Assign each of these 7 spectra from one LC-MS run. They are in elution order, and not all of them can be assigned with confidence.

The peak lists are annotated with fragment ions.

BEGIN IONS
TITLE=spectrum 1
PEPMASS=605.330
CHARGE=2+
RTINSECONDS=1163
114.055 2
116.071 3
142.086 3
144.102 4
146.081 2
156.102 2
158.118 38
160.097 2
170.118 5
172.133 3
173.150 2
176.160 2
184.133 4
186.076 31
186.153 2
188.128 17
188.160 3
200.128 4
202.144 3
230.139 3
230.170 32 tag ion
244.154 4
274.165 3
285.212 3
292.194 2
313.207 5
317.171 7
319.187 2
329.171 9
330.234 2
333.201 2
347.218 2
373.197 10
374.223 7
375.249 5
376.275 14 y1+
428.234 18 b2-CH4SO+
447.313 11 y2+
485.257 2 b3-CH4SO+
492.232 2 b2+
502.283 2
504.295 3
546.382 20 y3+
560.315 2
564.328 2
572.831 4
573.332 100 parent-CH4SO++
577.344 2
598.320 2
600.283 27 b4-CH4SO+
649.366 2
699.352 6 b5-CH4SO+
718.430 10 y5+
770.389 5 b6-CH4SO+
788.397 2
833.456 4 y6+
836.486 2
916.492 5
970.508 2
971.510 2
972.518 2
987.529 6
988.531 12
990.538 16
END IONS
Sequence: [+229.1629]-M[+15.9949]DGDVAK[+229.1629], very likely, 90%
PTMs: a TMT 6/10/11-plex tag on the N-terminus, oxidation on M1 and a TMT 6/10/11-plex tag on K7
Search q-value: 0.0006
Neutral mass: 1208.645 Da

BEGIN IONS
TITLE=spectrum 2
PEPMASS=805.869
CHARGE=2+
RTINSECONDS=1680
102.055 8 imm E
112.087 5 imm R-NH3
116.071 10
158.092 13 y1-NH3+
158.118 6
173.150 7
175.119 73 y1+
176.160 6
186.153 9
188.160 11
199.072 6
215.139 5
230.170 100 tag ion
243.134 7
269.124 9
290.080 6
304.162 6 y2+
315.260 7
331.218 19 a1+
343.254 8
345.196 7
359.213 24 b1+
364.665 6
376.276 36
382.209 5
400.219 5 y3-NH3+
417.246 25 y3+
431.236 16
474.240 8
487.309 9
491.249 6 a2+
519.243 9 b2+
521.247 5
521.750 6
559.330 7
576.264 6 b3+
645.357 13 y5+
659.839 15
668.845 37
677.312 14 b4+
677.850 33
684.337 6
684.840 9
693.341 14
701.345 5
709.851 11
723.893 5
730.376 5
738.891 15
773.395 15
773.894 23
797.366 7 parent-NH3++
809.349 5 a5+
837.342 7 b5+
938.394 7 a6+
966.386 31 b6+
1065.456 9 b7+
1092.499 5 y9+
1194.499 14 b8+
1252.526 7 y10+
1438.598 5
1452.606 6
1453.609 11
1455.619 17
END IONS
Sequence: [+229.1629]-EC[+57.0215]GTC[+57.0215]EVELER, near certain, 99%
PTMs: a TMT 6/10/11-plex tag on the N-terminus, carbamidomethylation on C2 and carbamidomethylation on C5
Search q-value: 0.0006
Neutral mass: 1609.723 Da

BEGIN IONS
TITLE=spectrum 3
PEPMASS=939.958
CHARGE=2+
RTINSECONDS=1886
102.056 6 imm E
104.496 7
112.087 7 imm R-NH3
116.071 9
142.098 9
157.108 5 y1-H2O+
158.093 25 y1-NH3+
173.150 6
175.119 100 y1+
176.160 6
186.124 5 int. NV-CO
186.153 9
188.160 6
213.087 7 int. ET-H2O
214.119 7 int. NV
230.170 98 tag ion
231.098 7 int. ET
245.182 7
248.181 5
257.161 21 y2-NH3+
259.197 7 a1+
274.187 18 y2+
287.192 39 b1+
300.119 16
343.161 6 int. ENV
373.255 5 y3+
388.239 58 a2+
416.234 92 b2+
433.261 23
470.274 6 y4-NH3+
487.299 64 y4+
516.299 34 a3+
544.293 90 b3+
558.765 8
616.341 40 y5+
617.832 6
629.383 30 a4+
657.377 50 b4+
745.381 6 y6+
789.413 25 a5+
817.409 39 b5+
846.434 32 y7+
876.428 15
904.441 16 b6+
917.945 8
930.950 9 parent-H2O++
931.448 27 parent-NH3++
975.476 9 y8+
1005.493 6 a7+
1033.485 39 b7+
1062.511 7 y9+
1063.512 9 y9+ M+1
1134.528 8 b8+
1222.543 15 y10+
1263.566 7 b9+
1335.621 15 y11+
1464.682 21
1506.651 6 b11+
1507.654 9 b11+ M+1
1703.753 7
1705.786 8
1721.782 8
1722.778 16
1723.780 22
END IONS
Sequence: [+229.1629]-GEQLC[+57.0215]SETEENVVR, near certain, 99%
PTMs: a TMT 6/10/11-plex tag on the N-terminus and carbamidomethylation on C5
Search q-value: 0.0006
Neutral mass: 1877.901 Da

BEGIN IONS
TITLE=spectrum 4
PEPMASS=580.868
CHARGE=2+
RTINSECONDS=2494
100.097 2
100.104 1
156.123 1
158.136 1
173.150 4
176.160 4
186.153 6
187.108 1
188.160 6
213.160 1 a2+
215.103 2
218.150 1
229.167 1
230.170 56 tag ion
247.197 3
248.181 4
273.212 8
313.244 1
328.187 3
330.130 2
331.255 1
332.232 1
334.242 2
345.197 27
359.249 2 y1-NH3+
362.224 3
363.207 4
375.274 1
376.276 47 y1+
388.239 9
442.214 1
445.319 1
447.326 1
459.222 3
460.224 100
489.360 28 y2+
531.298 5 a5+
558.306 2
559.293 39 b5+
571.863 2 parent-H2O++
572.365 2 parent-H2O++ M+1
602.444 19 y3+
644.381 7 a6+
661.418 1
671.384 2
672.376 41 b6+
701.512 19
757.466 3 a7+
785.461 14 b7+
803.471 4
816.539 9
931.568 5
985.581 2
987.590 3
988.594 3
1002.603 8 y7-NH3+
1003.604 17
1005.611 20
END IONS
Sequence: [+42.0106]-VVFNGLLK[+229.1629], likely, 70%
Neutral mass: 1159.721 Da

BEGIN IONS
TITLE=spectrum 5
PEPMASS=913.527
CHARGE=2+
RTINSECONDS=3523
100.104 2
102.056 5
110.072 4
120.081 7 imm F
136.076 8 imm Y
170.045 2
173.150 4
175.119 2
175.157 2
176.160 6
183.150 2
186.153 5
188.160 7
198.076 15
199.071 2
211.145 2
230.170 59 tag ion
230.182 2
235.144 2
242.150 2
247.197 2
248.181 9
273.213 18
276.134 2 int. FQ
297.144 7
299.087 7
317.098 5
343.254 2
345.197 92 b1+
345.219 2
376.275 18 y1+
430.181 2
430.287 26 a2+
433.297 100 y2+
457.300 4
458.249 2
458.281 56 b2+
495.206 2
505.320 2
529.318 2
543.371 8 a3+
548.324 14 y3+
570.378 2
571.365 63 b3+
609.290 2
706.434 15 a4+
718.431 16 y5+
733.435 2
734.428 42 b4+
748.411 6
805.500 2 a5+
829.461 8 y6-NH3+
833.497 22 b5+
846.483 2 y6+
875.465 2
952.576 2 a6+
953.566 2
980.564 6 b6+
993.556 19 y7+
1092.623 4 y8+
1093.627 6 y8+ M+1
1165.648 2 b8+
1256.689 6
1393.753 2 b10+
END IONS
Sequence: [+229.1629]-DILYVFQGIDGK[+229.1629], near certain, 99%
PTMs: a TMT 6/10/11-plex tag on the N-terminus and a TMT 6/10/11-plex tag on K12
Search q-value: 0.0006
Neutral mass: 1825.039 Da

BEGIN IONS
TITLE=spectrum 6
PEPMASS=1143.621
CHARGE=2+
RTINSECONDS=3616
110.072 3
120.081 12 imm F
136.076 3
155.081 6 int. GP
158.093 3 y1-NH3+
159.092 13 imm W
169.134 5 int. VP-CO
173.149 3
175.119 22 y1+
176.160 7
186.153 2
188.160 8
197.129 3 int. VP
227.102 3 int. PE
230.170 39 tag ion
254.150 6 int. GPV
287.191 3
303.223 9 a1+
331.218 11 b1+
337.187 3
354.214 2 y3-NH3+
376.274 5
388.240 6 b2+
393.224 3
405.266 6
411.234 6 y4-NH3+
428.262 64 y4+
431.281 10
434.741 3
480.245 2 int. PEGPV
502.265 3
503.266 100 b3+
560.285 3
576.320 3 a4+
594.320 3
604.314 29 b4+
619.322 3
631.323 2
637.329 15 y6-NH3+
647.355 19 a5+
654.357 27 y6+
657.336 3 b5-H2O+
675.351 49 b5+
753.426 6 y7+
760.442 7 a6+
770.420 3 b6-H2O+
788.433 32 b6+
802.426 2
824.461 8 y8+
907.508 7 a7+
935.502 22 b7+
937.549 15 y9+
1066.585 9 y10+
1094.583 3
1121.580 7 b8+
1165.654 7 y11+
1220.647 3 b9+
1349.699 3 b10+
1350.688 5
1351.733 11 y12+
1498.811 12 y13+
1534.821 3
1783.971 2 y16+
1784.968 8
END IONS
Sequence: [+229.1629]-TGDTAIFWVELAVPEGPVR, near certain, 99%
PTMs: a TMT 6/10/11-plex tag on the N-terminus
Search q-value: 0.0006
Neutral mass: 2285.227 Da

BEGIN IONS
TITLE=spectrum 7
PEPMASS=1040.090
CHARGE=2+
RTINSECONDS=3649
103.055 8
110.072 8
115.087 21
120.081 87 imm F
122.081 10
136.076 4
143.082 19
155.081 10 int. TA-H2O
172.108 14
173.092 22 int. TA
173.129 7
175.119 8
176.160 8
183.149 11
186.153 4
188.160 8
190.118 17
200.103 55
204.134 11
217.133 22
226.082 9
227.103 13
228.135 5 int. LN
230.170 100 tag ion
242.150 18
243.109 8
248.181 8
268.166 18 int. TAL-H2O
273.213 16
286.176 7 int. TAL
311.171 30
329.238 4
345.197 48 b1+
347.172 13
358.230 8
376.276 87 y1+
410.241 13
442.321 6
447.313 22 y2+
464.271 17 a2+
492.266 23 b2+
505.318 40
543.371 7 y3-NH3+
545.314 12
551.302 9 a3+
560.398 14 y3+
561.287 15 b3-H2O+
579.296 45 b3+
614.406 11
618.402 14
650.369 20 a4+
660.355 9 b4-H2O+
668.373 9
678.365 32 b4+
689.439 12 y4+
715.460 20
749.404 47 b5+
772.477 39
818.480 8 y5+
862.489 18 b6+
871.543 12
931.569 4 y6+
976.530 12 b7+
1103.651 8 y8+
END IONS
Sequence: [+229.1629]-DFSVALNTALEELAK[+229.1629], near certain, 99%
PTMs: a TMT 6/10/11-plex tag on the N-terminus and a TMT 6/10/11-plex tag on K15
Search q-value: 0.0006
Neutral mass: 2078.165 Da

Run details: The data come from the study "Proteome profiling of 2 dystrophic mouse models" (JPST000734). Origin (species): Mus musculus. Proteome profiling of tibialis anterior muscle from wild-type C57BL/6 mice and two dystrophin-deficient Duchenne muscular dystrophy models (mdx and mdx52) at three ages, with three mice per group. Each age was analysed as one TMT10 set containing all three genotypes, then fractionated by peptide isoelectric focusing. Sample details: strain: C57BL/6 background; material: tibialis anterior muscle; health: mixed: healthy and Duchenne muscular dystrophy models; time: 80 weeks of age; multiplexed genotypes: wild type, mdx, mdx52 (3 mice each); fraction: IEF fraction 23. Protease used: trypsin. These are HCD spectra acquired on Q Exactive.